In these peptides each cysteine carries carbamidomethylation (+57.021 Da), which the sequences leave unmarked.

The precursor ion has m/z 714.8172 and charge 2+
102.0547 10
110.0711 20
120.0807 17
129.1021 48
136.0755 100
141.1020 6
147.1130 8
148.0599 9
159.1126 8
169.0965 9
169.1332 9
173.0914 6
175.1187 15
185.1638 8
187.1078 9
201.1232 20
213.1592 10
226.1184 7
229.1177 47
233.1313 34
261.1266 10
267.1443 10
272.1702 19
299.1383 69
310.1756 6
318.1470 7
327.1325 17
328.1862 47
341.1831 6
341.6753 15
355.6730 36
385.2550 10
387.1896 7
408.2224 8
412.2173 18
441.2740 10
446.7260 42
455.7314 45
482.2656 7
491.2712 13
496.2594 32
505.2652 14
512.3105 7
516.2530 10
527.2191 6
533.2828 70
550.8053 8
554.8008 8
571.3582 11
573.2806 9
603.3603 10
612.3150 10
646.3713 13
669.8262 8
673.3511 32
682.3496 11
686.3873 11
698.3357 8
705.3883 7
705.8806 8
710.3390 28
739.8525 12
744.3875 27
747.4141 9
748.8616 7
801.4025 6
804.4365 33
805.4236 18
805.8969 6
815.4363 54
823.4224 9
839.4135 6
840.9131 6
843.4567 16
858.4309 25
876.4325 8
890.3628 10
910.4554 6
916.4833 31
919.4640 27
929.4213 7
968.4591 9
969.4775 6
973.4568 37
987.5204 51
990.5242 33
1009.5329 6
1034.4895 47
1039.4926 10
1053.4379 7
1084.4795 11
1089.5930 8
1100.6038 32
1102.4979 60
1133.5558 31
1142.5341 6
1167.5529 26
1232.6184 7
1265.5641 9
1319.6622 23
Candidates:
1. YYEDGDDSVLPR [secure, 99%]
Modifications: none | Elemental formula: C62H89N15O24 | Share of listed intensity explained: 22% | Bonds covered: 10 of 11 | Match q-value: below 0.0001 | From protein: Dihydroxy-acid dehydratase (ilvD, A0A415N215) | Location: 243-254 | Neutral mass: 1427.620 Da | Order not shown by the fragments: S8-V9
Fragment annotation: 102.05 is imm(E), 136.08 is imm(Y), 175.12 is y1, 272.17 is y2, 299.14 is a2, 327.13 is b2, 385.26 is y3, 571.36 is y5, 686.39 is y6, 801.40 is y7, 858.43 is y8, 973.46 is y9, 1084.48 is y10-H2O, 1102.50 is y10, 1265.56 is y11
Another precursor seems to contribute: KVCNAHISVVDDGTIPFNR (3+, m/z 714.70): 533.28 is y4, 573.28 is b5, 710.34 is b6, 747.41 is y6, 804.44 is y7, 823.42 is b7, 910.46 is b8, 919.46 is y8, 1034.49 is y9, 1133.56 is y10, 1232.62 is y11, 1319.66 is y12

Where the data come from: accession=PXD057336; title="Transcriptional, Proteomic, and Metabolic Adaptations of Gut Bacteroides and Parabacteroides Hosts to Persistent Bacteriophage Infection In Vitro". Pellets and lyophilized supernatants were lysed in SDS/TEAB, reduced with DTT, alkylated with IAA and trypsin-digested on S-Trap columns. 1D nanoLC-MS/MS ran on a 75 cm C18 column with a 140 min gradient on an Orbitrap Exploris 480, top-15 DDA. Proteins were subjected to digestion with trypsin. MS instrument: Orbitrap Exploris 480 | fragmentation: HCD.